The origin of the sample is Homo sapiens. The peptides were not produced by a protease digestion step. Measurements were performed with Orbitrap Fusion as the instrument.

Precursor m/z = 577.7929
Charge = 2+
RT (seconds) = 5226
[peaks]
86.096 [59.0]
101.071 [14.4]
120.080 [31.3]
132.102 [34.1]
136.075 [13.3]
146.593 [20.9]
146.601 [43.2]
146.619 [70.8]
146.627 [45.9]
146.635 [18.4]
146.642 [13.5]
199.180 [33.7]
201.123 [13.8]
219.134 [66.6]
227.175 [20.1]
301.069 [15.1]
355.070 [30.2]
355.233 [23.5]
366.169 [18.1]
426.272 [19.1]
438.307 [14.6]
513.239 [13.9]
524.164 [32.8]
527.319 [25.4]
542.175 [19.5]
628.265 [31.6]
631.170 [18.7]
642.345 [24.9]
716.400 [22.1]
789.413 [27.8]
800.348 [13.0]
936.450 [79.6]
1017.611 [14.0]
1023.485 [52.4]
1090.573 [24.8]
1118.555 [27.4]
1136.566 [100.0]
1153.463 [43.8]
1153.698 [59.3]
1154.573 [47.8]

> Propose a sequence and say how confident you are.
LLQATDFM[+15.9949]SL [confident]

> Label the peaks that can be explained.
{"y1": 132.102, "y2": 219.134, "y3": 366.169, "y4": 513.239, "y5": 628.265, "y7": 800.348, "b2": 227.175, "b3": 355.233, "b4": 426.272, "b5": 527.319, "b6": 642.345, "b7": 789.413, "b8": 936.450, "b9": 1023.485, "y2-H2O": 201.123, "a2": 199.180, "prec": 1154.573, "immonium L/I": 86.096, "immonium Q": 101.071, "immonium F": 120.080}

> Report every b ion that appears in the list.
b2, b3, b4, b5, b6, b7, b8 and b9.

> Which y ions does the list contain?
y1, y2, y3, y4, y5 and y7.

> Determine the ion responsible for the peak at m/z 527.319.
What appears at m/z 527.319 is b5, namely the first 5 residues (LLQAT), charge 1+.

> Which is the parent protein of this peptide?
Thy-1 membrane glycoprotein (THY1, P04216), residues 152 to 161.